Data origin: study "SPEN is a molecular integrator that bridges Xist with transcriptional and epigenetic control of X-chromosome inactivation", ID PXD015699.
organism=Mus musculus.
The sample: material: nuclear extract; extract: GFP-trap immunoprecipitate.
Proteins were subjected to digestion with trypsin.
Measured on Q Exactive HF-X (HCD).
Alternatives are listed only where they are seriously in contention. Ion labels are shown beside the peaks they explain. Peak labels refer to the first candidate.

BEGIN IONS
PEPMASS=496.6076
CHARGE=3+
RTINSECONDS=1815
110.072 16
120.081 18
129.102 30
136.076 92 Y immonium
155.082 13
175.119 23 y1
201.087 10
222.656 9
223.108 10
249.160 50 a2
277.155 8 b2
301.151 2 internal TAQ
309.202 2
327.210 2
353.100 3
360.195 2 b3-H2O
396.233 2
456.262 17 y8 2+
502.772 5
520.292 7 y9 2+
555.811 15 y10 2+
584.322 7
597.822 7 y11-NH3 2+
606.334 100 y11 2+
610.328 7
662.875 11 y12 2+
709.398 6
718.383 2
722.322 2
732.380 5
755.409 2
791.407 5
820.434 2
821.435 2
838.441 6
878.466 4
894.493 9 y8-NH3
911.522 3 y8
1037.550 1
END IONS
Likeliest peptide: YITAQPLAGRQNR
Est. probability: 99%
Alternative assignments: none close
Modifications: none
Monoisotopic mass: 1486.8005 Da
Mass error: +0.3 ppm
Share of listed intensity explained: 67%
Cleavages seen: 6 of 12
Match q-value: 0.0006
Protein's organism: Mus musculus
Stretches of unproven order: P6-N12